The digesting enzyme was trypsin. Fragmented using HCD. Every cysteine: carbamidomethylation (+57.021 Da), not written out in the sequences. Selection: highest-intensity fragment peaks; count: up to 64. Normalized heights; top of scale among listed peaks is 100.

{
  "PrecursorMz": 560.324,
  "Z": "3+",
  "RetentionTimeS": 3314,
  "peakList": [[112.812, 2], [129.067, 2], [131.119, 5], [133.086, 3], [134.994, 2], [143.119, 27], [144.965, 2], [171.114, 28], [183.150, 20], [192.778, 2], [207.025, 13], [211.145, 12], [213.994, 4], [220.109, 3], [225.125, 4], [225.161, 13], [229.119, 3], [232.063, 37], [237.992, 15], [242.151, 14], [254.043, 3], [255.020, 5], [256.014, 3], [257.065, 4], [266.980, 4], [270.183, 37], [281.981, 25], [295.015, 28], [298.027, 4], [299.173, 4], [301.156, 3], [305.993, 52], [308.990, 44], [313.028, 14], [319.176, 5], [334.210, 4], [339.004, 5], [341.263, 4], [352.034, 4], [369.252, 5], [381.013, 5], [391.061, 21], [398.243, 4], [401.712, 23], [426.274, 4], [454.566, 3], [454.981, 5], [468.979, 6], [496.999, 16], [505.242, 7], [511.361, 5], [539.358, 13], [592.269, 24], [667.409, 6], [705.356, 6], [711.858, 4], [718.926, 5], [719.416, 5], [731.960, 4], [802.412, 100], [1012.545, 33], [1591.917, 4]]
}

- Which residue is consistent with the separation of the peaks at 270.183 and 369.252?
  Measured gap 99.069 versus residue mass 99.068: a match to valine (V).

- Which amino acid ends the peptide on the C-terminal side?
  Arginine, symbol R.

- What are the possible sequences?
  GLVVGLQPLPLSGEGSR - high, 99%

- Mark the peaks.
  143.119 a2, 171.114 b2, 183.150 int(PL-28), 211.145 int(PL), 242.151 int(LQ), 270.183 b3, 299.173 int(GLQ), 319.176 y3, 369.252 b4, 398.243 int(VGLQ), 401.712 y8^2, 426.274 b5, 505.242 y5, 511.361 a6, 539.358 b6, 592.269 y6, 667.409 b7, 705.356 y7, 802.412 y8, 1012.545 y10

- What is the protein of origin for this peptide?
  Zinc finger and BTB domain-containing protein 42 (ZBTB42, B2RXF5), residues 256 to 272.

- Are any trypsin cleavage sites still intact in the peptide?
  No.

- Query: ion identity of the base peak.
  The signal at m/z 802.412 is annotated y8: the last 8 residues (PLSGEGSR), charge 1+.